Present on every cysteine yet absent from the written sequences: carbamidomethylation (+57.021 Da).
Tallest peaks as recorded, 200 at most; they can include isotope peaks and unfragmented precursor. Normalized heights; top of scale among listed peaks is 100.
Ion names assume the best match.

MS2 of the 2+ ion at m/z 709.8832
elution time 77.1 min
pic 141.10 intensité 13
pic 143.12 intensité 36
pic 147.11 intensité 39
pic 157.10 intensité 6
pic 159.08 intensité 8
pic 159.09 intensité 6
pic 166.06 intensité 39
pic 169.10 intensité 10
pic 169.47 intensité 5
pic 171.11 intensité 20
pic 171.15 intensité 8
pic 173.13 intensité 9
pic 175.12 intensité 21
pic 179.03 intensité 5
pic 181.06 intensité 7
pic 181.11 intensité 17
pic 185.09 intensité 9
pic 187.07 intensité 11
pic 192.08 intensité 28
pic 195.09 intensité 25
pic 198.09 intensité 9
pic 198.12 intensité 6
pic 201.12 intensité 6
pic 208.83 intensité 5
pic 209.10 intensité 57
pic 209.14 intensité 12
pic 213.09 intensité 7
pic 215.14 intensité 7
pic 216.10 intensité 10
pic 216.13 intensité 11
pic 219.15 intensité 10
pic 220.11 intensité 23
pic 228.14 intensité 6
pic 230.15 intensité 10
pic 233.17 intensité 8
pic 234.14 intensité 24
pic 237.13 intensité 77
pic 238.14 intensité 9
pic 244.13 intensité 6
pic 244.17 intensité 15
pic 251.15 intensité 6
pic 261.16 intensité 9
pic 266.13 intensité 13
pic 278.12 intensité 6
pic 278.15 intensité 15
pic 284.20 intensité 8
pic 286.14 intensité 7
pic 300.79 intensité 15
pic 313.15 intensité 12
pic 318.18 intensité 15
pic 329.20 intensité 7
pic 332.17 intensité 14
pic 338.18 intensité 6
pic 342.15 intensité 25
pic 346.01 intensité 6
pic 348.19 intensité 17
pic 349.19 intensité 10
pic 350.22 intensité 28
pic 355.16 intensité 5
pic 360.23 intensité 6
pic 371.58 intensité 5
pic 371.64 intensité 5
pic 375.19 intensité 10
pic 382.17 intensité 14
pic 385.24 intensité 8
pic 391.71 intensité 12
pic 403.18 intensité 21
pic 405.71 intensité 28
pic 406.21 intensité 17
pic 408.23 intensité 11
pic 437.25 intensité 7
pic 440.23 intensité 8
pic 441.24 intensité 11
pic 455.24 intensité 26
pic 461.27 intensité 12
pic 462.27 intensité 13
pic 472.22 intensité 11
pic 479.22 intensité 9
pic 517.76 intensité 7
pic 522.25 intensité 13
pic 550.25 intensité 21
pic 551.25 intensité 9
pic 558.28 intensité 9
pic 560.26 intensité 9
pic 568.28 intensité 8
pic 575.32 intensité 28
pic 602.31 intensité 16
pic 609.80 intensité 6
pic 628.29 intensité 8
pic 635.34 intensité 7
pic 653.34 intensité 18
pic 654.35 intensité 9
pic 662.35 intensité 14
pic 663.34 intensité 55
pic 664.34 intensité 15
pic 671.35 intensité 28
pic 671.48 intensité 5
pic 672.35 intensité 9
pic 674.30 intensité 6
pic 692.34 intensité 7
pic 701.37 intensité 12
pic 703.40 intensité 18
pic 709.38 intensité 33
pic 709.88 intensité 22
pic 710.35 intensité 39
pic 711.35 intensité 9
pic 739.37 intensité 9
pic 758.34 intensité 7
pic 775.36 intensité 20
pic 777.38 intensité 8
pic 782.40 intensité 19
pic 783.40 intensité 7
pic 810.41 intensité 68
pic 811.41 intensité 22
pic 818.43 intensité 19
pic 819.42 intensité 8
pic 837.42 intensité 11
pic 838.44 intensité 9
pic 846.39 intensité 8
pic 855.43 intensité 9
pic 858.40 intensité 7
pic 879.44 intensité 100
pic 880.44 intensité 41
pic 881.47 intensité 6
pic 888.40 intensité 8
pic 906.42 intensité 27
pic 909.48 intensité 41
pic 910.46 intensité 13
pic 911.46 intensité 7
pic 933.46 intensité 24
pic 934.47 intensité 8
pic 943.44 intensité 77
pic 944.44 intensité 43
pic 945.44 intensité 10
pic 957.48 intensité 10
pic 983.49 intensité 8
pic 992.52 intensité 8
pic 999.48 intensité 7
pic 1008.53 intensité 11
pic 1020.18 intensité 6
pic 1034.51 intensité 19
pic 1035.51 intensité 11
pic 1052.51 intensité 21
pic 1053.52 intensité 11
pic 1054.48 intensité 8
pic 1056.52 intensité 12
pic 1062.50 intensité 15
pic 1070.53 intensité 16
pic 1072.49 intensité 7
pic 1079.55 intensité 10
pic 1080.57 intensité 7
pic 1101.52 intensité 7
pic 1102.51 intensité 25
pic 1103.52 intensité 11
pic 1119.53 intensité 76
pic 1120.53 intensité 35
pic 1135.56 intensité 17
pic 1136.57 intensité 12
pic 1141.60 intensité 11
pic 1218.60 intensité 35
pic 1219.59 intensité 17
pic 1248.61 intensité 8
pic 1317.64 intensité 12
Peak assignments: 143.12 a(2), 147.11 y(1), 171.11 b(2), 278.15 y(2), 284.20 b(3), 332.17 y(3)-NH3, 385.24 b(4), 462.27 y(4), 517.76 y(9)^2, 568.28 y(10)^2, 662.35 y(6), 701.37 precursor-NH3^2, 709.88 precursor^2, 777.38 y(7), 888.40 y(8)-H2O, 906.42 y(8), 957.48 b(9), 1034.51 y(9), 1035.51 y(9) iso1, 1135.56 y(10), 1136.57 y(10) iso1, 1141.60 b(11)
Best match: GILTKEDAELAMK (90%)
Mods: none
Molecular formula: C61H107N15O21S
Monoisotopic mass: 1417.7487 Da
Precursor mass error: +2.2 ppm
Measured neutral mass: 1417.752 Da
Probable second peptide in the scan: AHGHFLFVVGEDDKNLNSK, 3+, precursor 709.69. Ions: 209.10 b(2), 234.14 y(2), 266.13 b(3), 348.19 y(3), 403.18 b(4), 461.27 y(4), 550.25 b(5), 575.32 y(5), 663.34 b(6), 703.40 y(6), 810.41 b(7), 818.43 y(7), 909.48 b(8), 933.46 y(8), 1008.53 b(9), 1119.53 y(10), 1218.60 y(11)

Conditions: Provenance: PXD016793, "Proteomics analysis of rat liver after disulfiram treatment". The sample is from Rattus norvegicus. Experimental condition: strain: Sprague-Dawley; material: liver; treatment: disulfiram; dose: 100 mg/kg body weight; medium: standard diet; time: 12 weeks. The peptides result from digestion with trypsin. Spectra were acquired by HCD fragmentation; the instrument was Q Exactive.